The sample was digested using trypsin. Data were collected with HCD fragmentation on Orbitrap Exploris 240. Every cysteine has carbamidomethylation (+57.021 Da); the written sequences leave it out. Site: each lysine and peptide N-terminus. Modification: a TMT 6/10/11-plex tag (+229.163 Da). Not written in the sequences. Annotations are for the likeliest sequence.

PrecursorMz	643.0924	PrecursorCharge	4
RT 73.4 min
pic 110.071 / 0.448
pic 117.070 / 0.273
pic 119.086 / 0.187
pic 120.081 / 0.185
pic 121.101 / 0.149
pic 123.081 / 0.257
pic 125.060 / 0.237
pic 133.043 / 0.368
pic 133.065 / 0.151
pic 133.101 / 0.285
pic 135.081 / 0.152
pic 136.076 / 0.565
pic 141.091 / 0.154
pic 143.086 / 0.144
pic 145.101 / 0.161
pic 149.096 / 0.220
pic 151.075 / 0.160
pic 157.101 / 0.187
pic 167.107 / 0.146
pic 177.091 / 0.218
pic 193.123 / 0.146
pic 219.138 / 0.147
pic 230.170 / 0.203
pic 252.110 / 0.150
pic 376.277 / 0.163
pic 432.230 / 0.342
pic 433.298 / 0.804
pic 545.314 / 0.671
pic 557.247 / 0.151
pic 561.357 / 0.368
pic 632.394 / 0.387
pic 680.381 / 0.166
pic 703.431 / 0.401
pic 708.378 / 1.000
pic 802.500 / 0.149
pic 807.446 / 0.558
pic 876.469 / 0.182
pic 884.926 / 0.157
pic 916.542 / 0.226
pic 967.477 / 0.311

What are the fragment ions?
708.378: b_4, 433.298: y_2, 545.314: b_3, 136.076: immonium Y, 807.446: b_5, 110.071: immonium H, 703.431: y_5, 632.394: y_4, 133.043: immonium C(cam), 561.357: y_3, 432.230: b_2, 967.477: b_6, 916.542: y_7, 230.170: cleaved tag, 120.081: immonium F, 680.381: a_4, 376.277: y_1, 252.110: int(HN), 802.500: y_6

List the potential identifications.
SDIYVCMISFAHNVAAQGK (confidence 99%)

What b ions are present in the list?
b2, b3, b4, b5 and b6.